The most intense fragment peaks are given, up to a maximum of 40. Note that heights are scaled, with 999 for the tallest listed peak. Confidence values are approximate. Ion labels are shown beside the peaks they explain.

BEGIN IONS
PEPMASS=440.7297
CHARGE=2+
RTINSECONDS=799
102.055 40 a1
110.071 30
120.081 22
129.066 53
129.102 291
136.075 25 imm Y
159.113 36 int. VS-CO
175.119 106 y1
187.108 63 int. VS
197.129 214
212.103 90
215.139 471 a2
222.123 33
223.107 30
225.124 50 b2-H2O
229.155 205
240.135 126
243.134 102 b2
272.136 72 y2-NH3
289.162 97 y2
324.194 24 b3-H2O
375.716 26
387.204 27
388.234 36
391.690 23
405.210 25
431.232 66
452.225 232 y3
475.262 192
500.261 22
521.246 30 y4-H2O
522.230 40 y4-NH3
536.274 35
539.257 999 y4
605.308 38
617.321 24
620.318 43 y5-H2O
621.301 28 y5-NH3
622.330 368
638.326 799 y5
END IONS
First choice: EIVSYNR
P(correct): 0.99
Alternatives: none found
Mods: none; Theoretical neutral mass: 879.4450 Da; Precursor mass error: -0.2 ppm; Backbone bonds with an ion: 5 of 6; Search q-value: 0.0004; Measured neutral mass: 879.445 Da

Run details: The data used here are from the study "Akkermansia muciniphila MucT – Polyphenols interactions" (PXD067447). Sample: Akkermansia muciniphila ATCC BAA-835. The sample: strain: MucT (ATCC BAA-835); material: cells; medium: basal medium; treatment: vehicle control; time: 21 h. Enzymatic digestion was performed using trypsin. How were the spectra acquired? On Orbitrap Exploris 480, using HCD.